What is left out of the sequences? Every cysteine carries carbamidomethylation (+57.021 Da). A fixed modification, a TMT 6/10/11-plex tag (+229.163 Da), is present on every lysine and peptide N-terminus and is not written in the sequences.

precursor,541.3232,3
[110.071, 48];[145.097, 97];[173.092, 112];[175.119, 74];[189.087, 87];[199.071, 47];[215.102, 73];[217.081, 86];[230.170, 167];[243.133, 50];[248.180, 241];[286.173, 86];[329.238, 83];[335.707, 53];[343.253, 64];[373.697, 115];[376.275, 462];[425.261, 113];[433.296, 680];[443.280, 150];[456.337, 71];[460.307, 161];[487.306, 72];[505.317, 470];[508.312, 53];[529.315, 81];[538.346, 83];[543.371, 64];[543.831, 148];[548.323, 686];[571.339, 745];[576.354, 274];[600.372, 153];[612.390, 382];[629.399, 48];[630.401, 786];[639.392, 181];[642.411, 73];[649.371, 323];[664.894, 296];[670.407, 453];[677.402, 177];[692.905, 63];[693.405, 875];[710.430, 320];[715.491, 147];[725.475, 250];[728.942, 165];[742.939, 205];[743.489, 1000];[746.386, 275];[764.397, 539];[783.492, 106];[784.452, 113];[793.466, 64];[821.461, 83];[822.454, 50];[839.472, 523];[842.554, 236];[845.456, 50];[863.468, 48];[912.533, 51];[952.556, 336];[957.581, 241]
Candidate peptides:
1. VNQVLEATLHLR | 0.99
PTMs: only the fixed ones
Precursor mass error: -2.3 ppm
Intensity explained: 32%
Cleavages seen: 10 of 11
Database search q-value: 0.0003
Protein: Putative rab guanyl-nucleotide exchange factor (CTHT_0000130, G0RXR6)
Precursor neutral mass: 1620.948 Da
Identified fragments: 110.071 is immonium H, 175.119 is y1, 230.170 is intact tag, 286.173 is ATL internal, 329.238 is b1, 425.261 is y3, 443.280 is b2, 538.346 is y4, 571.339 is b3, 639.392 is y5, 642.411 is a4, 670.407 is b4, 693.405 is y6-17, 710.430 is y6, 783.492 is b5, 821.461 is y7-18, 839.472 is y7, 912.533 is b6, 952.556 is y8

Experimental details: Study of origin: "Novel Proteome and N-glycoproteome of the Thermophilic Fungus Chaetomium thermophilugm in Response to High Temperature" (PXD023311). Sample organism: Thermochaetoides thermophila. The sample: strain: CGMCC 3.17990; material: mycelium; medium: CCM medium; time: 3 days growth; temperature: 30, 50 and 55 °C mixed in one TMT set; fraction: 6. The peptides come from proteins digested with trypsin. The instrument was Q Exactive Plus, and the fragmentation method was HCD.